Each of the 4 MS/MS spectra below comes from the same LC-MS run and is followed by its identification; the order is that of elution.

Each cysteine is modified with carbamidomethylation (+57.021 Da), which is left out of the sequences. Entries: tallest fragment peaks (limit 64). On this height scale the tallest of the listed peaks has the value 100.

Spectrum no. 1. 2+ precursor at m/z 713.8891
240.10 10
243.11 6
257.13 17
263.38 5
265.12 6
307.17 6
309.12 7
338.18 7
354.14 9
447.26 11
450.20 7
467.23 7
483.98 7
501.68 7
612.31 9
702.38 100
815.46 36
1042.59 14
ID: GAQQNIIPASTGAAK
Confidence: 0.90
Error: +4.2 ppm
Bond coverage: 5 of 14
Organism: Galleria mellonella
Stretches of unproven order: G1-Q3, N5-I6, P8-S10, T11-K15
Fragment assignments: 240.10 = b3-NH3+ | 243.11 = internal QN | 257.13 = b3+ | 447.26 = y5+ | 612.31 = b6+ | 702.38 = y8+ | 815.46 = y9+ | 1042.59 = y11+

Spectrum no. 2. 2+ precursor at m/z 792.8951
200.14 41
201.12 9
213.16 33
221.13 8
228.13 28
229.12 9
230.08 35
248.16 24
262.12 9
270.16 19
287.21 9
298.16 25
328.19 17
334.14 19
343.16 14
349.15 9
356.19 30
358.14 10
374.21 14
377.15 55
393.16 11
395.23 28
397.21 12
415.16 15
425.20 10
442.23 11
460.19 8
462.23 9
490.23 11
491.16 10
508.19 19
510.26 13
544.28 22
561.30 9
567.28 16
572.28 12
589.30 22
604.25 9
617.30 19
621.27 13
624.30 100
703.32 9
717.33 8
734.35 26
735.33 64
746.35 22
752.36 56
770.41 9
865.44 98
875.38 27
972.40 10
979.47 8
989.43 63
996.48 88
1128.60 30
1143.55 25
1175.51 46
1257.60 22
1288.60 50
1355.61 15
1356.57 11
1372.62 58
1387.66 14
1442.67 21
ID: VIDNFMIQGGDFTK
Confidence: 0.99
Error: +6.5 ppm
Bond coverage: 11 of 13
Organism: Galleria mellonella
Stretches of unproven order: V1-I2, T13-K14
Fragment assignments: 201.12 = internal ID-CO | 213.16 = b2+ | 229.12 = internal ID | 230.08 = internal DN | 248.16 = y2+ | 262.12 = internal NF | 328.19 = b3+ | 343.16 = internal IDN | 356.19 = internal IQGG | 358.14 = internal QGGD | 377.15 = internal DNF | 393.16 = internal NFM | 395.23 = y3+ | 425.20 = b4-NH3+ | 442.23 = b4+ | 490.23 = y9-NH3++ | 508.19 = internal DNFM | 510.26 = y4+ | 561.30 = a5+ | 567.28 = y5+ | 572.28 = y10++ | 589.30 = b5+ | 624.30 = y6+ | 703.32 = b6-NH3+ | 734.35 = y7-H2O+ | 735.33 = y7-NH3+ | 752.36 = y7+ | 865.44 = y8+ | 996.48 = y9+ | 1143.55 = y10+ | 1257.60 = y11+ | 1355.61 = y12-NH3+ | 1372.62 = y12+

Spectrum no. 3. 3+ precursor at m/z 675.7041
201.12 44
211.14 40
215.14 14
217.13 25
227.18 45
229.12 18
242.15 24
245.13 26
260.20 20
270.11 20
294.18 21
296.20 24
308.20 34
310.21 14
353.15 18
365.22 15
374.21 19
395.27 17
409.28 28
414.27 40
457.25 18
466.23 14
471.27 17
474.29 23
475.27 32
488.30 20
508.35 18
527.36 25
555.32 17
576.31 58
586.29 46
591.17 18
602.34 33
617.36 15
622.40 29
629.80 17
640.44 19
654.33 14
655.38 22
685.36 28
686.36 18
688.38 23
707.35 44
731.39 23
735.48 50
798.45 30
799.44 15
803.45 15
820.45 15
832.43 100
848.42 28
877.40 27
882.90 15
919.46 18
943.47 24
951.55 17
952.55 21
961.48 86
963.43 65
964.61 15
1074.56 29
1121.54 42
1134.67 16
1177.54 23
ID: LPVVVGGLLDVDCAEDIIK
Confidence: 0.99
Error: +2.0 ppm
Bond coverage: 13 of 18
Organism: Galleria mellonella
Stretches of unproven order: L1-P2, D10-V11, D16-I17, I18-K19
Fragment assignments: 211.14 = b2+ | 260.20 = y2+ | 296.20 = internal PVV | 310.21 = b3+ | 395.27 = internal PVVV | 409.28 = b4+ | 488.30 = y4+ | 508.35 = b5+ | 617.36 = y5+ | 622.40 = b7+ | 688.38 = y6+ | 735.48 = b8+ | 848.42 = y7+ | 963.43 = y8+ | 1177.54 = y10+

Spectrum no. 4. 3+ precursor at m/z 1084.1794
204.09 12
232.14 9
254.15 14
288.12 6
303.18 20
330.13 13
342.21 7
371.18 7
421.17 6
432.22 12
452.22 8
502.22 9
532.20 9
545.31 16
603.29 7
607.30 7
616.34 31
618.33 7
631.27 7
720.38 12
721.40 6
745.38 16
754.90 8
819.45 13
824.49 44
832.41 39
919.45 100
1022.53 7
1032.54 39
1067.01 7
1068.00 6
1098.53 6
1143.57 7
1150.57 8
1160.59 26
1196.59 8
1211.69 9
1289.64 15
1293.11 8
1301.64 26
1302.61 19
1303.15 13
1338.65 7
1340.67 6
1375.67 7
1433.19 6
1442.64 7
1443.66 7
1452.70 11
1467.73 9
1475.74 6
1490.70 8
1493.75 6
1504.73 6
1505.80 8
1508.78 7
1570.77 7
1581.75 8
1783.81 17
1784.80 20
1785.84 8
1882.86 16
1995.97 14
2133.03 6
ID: ATVDDFPLCVHLVSDEYEQLSSEALEAGR
Confidence: 0.99
Error: +0.9 ppm
Bond coverage: 19 of 28
Organism: Galleria mellonella
Stretches of unproven order: A1-D5, P7-V10, S14-D15, G28-R29
Fragment assignments: 232.14 = y2+ | 254.15 = b3-H2O+ | 288.12 = internal SEA | 303.18 = y3+ | 330.13 = internal VDD | 371.18 = internal PLC | 421.17 = internal YEQ | 432.22 = y4+ | 502.22 = b5+ | 545.31 = y5+ | 607.30 = internal PLCVH | 616.34 = y6+ | 631.27 = b6-H2O+ | 720.38 = internal PLCVHL | 745.38 = y7+ | 832.41 = y8+ | 919.45 = y9+ | 1032.54 = y10+ | 1067.01 = y19++ | 1143.57 = y11-NH3+ | 1160.59 = y11+ | 1289.64 = y12+ | 1293.11 = y23-NH3++ | 1301.64 = y23++ | 1452.70 = y13+ | 1467.73 = b13+ | 1581.75 = y14+ | 1783.81 = y16+ | 1784.80 = y16+ isotope | 1882.86 = y17+ | 1995.97 = y18+ | 2133.03 = y19+

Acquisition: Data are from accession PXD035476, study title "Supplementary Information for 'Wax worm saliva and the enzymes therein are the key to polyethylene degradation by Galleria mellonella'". This one is from Galleria mellonella. The study asks whether wax worm (Galleria mellonella larva) saliva and its enzymes oxidize and depolymerize polyethylene. Saliva proteins were profiled by shotgun proteomics, and fractions from size exclusion and ion exchange chromatography were analysed to narrow down candidate oxidases. Sample conditions: material: saliva; time: larva; medium: beeswax. The peptides result from digestion with trypsin. The mass spectrometer was Q Exactive HF.